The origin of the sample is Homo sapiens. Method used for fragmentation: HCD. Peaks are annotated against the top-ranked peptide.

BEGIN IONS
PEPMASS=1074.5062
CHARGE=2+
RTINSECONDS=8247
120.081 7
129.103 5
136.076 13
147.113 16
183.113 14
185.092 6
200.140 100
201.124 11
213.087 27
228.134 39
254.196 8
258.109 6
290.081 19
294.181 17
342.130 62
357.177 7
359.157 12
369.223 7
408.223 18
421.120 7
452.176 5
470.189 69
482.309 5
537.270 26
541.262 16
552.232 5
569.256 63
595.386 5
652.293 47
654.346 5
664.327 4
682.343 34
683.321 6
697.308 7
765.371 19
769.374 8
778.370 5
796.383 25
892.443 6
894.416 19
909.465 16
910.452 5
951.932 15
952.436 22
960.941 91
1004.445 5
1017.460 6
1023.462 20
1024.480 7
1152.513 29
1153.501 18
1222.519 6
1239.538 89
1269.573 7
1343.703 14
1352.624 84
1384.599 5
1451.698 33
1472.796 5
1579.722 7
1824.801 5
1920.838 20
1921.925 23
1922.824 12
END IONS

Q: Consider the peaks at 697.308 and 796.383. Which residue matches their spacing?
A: Measured gap 99.075 versus residue mass 99.068: a match to valine (V).

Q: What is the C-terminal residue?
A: That is lysine (K).

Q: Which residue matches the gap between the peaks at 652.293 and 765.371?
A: Observed 113.078, residue mass 113.084, matched to leucine or isoleucine (L/I).

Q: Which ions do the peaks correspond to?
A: immonium F (120.081), y1-H2O (129.103), y1 (147.113), int. LS-H2O (183.113), int. PD-CO (185.092), a2 (200.140), int. LS (201.124), int. PD (213.087), b2 (228.134), int. EQ (258.109), y2 (294.181), int. PDE (342.130), int. EQV (357.177), y3 (408.223), int. PDEQ (470.189), y4 (537.270), a5 (541.262), b5-NH3 (552.232), b5 (569.256), y5 (652.293), int. PDEQVL (682.343), b6 (697.308), y6 (765.371), b7-H2O (778.370), b7 (796.383), b8-NH3 (892.443), y7 (894.416), b8 (909.465), y16-H2O(2+) (951.932), y16-NH3(2+) (952.436), y16(2+) (960.941), y8 (1023.462), y9 (1152.513), y10-NH3 (1222.519), y10 (1239.538), y11 (1352.624), y12 (1451.698), y13 (1579.722), y16 (1920.838)

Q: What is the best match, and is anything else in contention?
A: NLPDEQVLSEEEIDENFK (0.99)

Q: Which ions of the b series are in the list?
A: b2, b5, b6, b7 and b8.